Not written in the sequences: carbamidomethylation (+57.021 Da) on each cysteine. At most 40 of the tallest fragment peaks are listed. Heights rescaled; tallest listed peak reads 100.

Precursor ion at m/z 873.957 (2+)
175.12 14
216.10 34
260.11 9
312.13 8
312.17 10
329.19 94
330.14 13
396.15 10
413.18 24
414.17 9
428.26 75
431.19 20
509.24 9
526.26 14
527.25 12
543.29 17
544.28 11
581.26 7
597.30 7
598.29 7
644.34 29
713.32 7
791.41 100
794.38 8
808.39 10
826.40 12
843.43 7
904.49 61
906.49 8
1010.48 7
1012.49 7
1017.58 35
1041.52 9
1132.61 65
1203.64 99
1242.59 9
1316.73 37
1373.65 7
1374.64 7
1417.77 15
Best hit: TNNTLADLIFTDVPGR (confidence 0.99)
PTMs: none
Molecular formula: C76H123N21O26
Theoretical neutral mass: 1745.8948 Da
Matched intensity: 86%
Bonds covered: 13 of 15
Order not fixed by the main ion series: T1-N2, P14-G15
Peak assignments:
| m/z | ion |
|---|---|
| 175.12 | y1 |
| 329.19 | y3 |
| 428.26 | y4 |
| 543.29 | y5 |
| 644.34 | y6 |
| 791.41 | y7 |
| 904.49 | y8 |
| 1017.58 | y9 |
| 1132.61 | y10 |
| 1203.64 | y11 |
| 1316.73 | y12 |
| 1417.77 | y13 |
| 216.10 | b2 |
| 330.14 | b3 |
| 431.19 | b4 |
| 843.43 | b8 |
| 312.17 | y3-NH3 |
| 312.13 | b3-H2O |
| 413.18 | b4-H2O |
| 414.17 | b4-NH3 |
| 526.26 | b5-H2O |
| 597.30 | b6-H2O |
| 598.29 | b6-NH3 |
| 713.32 | b7-NH3 |
| 826.40 | b8-NH3 |

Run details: Enzyme used for proteolysis: trypsin. Mass spectrometer Q Exactive, fragmentation HCD.